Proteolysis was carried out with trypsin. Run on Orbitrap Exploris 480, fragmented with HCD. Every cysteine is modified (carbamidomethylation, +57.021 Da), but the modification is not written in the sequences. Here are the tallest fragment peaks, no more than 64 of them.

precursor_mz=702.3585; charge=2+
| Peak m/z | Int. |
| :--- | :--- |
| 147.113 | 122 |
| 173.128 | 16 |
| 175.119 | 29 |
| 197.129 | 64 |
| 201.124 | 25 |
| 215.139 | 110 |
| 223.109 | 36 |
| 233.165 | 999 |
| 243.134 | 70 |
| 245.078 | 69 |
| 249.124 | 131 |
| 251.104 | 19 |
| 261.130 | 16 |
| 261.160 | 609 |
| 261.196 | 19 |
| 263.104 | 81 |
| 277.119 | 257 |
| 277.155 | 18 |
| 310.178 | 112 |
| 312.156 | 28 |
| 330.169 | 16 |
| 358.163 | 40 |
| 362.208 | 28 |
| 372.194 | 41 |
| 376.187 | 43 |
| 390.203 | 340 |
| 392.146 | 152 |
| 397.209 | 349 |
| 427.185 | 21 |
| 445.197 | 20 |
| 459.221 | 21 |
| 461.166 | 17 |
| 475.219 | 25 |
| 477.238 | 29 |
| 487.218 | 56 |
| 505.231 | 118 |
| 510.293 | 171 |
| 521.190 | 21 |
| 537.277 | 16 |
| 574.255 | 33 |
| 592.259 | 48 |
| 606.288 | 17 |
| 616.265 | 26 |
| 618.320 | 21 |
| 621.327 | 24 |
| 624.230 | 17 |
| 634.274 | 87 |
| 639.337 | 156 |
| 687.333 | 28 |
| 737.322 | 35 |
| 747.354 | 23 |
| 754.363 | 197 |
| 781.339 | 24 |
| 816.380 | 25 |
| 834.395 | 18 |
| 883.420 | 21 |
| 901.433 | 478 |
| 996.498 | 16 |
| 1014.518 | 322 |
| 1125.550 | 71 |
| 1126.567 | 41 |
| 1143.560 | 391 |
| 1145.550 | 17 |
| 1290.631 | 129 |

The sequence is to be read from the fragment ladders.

The neutral mass calculated from the precursor m/z 702.3585 and charge 2+ is 1402.702 Da.

From a start of water plus a proton (19.018), the y ions read from the C-terminal end:
y1 147.113: +128.095 = K
y2 310.178: +163.065 = Y
y3 397.209: +87.031 = S
y4 510.293: +113.084 = L/I
y5 639.337: +129.044 = E
y6 754.363: +115.026 = D
y7 901.433: +147.070 = F
y8 1014.518: +113.085 = L/I
y9 1143.560: +129.042 = E
y10 1290.631: +147.071 = F
How far from the last y ion to MH+? 113.08 = L/I

b series, N-terminal end first, starting from the mass of a proton (1.007):
b2 261.160: +260.153 = perhaps F + L/I (order unknown)
b3 390.203: +129.043 = E

Peptide match IFEIFDEISYK; calc. mass 1402.702 Da. The masses do not tell L from I, so that choice is not read from the ladders.

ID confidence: 99%
Ions assigned: {"147.11": "y1", "173.13": "internal IS-CO", "201.12": "internal IS", "215.14": "internal EI-CO", "223.11": "internal SY-CO", "233.17": "a2", "243.13": "internal EI", "245.08": "internal DE", "249.12": "internal FE-CO", "251.10": "internal SY", "261.16": "b2", "263.10": "internal FD", "277.12": "internal FE", "310.18": "y2", "312.16": "internal EIS-H2O", "330.17": "internal EIS", "358.16": "internal DEI", "362.21": "a3", "372.19": "b3-H2O", "376.19": "internal IFD", "390.20": "b3", "392.15": "internal FDE", "397.21": "y3", "445.20": "internal DEIS", "505.23": "internal EIFD", "510.29": "y4", "621.33": "y5-H2O", "639.34": "y5", "754.36": "y6", "883.42": "y7-H2O", "901.43": "y7", "996.50": "y8-H2O", "1014.52": "y8", "1125.55": "y9-H2O", "1143.56": "y9", "1290.63": "y10"}